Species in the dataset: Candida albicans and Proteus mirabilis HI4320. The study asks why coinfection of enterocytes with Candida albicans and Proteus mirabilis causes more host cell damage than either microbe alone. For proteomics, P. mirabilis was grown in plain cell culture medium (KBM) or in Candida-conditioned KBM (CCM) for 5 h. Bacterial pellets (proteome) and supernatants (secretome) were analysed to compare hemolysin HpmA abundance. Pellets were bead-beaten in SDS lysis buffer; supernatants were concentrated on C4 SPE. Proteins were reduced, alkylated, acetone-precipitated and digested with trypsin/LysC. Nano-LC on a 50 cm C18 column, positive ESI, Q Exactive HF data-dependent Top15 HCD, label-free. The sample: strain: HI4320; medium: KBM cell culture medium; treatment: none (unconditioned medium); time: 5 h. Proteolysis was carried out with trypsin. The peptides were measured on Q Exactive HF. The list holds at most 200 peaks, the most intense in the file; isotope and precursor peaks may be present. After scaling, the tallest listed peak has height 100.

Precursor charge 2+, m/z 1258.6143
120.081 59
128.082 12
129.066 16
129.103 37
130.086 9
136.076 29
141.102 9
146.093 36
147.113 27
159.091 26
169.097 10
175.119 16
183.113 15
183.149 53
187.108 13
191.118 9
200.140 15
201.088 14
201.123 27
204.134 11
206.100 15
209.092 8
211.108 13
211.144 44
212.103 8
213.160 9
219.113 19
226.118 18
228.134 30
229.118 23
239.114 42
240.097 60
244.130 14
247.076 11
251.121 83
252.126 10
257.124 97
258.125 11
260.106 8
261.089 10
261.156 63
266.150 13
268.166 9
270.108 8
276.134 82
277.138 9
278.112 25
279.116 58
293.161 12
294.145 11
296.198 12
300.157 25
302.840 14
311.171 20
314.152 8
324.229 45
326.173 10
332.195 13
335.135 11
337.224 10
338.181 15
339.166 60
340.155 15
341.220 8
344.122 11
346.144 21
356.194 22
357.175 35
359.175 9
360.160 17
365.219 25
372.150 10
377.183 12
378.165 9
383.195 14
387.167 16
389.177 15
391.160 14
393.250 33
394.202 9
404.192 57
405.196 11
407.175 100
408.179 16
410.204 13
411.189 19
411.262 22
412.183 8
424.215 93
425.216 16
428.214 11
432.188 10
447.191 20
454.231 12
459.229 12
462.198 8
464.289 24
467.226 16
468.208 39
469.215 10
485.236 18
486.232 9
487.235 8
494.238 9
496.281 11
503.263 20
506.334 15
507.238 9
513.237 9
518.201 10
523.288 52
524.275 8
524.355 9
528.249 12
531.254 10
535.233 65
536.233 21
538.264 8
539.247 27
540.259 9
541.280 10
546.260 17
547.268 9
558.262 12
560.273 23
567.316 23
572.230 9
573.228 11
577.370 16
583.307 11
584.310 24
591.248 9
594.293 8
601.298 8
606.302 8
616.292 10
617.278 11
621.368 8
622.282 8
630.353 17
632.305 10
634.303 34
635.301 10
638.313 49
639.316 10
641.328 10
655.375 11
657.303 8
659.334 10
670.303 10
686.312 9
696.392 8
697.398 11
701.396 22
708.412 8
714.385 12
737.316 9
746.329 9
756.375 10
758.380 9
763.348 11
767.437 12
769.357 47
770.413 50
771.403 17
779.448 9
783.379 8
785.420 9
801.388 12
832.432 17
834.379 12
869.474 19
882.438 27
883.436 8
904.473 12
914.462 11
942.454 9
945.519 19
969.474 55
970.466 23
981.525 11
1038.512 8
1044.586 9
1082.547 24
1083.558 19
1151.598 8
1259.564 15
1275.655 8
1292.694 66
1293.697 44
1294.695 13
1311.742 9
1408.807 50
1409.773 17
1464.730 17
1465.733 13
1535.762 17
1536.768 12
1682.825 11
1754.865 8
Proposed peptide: MFQQVEAFAGDPILSLMDVYNK (almost certain)
Elemental formula: C114H174N26O34S2
Mass error: +0.5 ppm
Bonds covered: 18 of 21
Protein match: Aminotransferase (tyrB, B4EYI8)
Residues: 1-22
Precursor neutral mass: 2515.214 Da
Labelled peaks: F immonium = 120.081; y1-H2O = 129.103; y1-NH3 = 130.086; Y immonium = 136.076; y1 = 147.113; y2-NH3 = 244.130; a2 = 251.121; a2+i = 252.126; y2 = 261.156; internal GDP = 270.108; internal FAG = 276.134; internal FAG+i = 277.138; b2 = 279.116; internal VEA = 300.157; internal PIL = 324.229; internal DPI = 326.173; internal QVE-H2O = 339.166; internal MDV = 346.144; internal QQV = 356.194; internal QVE = 357.175; internal LMD = 360.160; internal VYN = 377.183; internal DVY = 378.165; internal GDPI = 383.195; internal FAGD = 391.160; internal FQQ = 404.192; internal FQQ+i = 405.196; b3 = 407.175; b3+i = 408.179; internal PILS = 411.262; y3 = 424.215; y3+i = 425.216; internal QVEA = 428.214; internal SLMD = 447.191; internal LMDV = 459.229; internal QQVE = 485.236; internal FQQV = 503.263; a4 = 507.238; b4-NH3 = 518.201; y4 = 523.288; b4 = 535.233; b4+i = 536.233; a5 = 606.302; b5-H2O = 616.292; b5-NH3 = 617.278; b5 = 634.303; b5+i = 635.301; y5 = 638.313; y5+i = 639.316; b6 = 763.348; y6 = 769.357; b7 = 834.379; y7 = 882.438; y7+i = 883.436; y8 = 969.474; y9 = 1082.547; y9+i = 1083.558; y11-NH3 = 1275.655; y11 = 1292.694; y11+i = 1293.697; y11+2i = 1294.695; y13 = 1464.730; y13+i = 1465.733; y14 = 1535.762; y14+i = 1536.768; y15 = 1682.825